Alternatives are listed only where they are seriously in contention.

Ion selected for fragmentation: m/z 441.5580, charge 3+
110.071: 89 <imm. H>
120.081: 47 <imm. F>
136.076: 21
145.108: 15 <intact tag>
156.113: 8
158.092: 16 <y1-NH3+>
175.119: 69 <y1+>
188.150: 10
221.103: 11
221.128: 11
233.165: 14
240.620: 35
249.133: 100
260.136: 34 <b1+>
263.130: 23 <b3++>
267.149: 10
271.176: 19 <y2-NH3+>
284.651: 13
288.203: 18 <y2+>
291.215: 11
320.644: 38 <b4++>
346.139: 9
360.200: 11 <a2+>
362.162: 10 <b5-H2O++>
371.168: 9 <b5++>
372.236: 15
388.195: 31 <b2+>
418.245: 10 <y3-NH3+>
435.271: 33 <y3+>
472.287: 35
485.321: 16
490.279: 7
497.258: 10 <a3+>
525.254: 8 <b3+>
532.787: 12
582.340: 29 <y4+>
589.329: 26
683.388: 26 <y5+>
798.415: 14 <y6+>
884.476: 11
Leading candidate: [+144.1021]-DQHDTFFLR
Match confidence: very strong
PTMs: an iTRAQ 4-plex tag on the N-terminus; Precursor mass error: -1.1 ppm; Intensity explained: 60%; Bonds covered: 8 of 8; Protein match: Phenylalanine--tRNA ligase alpha subunit (Farsa, Q8C0C7); Residues: 272-280; Precursor neutral mass: 1321.652 Da

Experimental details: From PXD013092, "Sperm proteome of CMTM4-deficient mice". The sample analysed here came from Mus musculus. The sample: material: sperm; itraq mix: Cmtm4 knockout and wild type. Proteins were cut into peptides with trypsin. The data come from Q Exactive.